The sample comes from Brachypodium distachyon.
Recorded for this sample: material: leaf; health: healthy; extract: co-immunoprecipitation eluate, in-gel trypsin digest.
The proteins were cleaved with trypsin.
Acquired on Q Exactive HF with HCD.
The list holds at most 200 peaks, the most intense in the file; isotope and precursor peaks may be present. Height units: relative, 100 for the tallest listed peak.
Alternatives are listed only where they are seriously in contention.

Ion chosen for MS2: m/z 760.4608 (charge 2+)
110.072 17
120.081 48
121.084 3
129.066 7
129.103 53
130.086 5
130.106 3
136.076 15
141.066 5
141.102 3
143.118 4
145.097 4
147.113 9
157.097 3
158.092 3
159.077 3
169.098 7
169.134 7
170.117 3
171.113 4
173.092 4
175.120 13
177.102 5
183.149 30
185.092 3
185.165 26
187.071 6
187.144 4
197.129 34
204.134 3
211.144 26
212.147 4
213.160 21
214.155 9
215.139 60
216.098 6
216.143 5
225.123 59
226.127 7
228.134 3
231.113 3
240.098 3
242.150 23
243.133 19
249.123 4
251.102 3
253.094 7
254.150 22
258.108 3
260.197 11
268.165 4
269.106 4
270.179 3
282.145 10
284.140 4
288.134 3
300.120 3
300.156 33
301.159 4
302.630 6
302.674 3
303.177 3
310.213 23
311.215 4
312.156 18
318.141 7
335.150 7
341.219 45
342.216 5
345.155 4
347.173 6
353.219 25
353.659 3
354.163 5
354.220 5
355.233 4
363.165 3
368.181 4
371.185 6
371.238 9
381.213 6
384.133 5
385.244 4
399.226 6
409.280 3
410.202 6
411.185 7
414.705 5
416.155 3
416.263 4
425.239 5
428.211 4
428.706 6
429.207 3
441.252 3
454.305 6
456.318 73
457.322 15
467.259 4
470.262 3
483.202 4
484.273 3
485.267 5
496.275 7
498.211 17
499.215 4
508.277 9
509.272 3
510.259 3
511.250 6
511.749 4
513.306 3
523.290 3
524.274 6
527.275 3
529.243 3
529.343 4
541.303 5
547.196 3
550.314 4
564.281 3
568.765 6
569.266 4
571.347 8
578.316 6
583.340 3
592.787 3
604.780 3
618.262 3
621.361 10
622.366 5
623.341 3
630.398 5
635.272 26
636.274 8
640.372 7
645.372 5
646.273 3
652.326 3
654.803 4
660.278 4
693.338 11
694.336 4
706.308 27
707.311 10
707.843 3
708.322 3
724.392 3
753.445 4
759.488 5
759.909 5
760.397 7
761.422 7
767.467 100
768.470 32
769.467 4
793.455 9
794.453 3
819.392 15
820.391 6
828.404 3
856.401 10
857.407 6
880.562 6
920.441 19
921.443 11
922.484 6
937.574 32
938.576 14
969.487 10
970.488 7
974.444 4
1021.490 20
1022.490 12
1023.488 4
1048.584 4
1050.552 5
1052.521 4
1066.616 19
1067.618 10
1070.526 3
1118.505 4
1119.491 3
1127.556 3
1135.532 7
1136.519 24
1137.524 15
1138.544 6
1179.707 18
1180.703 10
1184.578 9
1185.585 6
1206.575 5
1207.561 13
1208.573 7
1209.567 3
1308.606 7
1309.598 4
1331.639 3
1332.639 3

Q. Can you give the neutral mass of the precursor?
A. 1518.907 Da. Working: subtract the proton mass 1.00728 from the m/z, then multiply by 2.

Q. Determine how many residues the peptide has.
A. Length: 14 residues.

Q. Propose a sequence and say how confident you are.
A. VLQLEGIPVDPVLK (secure, 99%)

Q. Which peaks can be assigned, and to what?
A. y1+ 147.113, y2+ 260.197, y4+ 456.318, y5+ 571.347, y7+ 767.467, y8+ 880.562, y9+ 937.574, y10+ 1066.616, y11+ 1179.707, b2+ 213.160, b3+ 341.219, b4+ 454.305, b5+ 583.340, b6+ 640.372, b7+ 753.445, y1-H2O+ 129.103, y1-NH3+ 130.086, y12-H2O++ 645.372, b6-NH3+ 623.341, a2+ 185.165, int. GIP 268.165, int. IPV 310.213, int. PVD 312.156, int. LQL 355.233, int. IPVD 425.239, int. PVDPV 508.277, int. PVDPVL 621.361, y1-H2O+ isotope 130.106, int. IPV isotope 311.215, y4+ isotope 457.322, int. PVDPVL isotope 622.366, y7+ isotope 768.470, y7+ 2nd isotope 769.467, y9+ isotope 938.576, y10+ isotope 1067.618, y11+ isotope 1180.703
Likely interfering peptide: ELGVPIVMHDYLTGGFTANTTLAHYC[+57.0215]R (4+), giving y1+ 175.120, b2+ 243.133, b3+ 300.156, y2+ 335.150, b4+ 399.226, b5+ 496.275, y3+ 498.211, y4+ 635.272, y5+ 706.308, y6+ 819.392, y7+ 920.441, y8+ 1021.490, y9+ 1135.532, y10+ 1206.575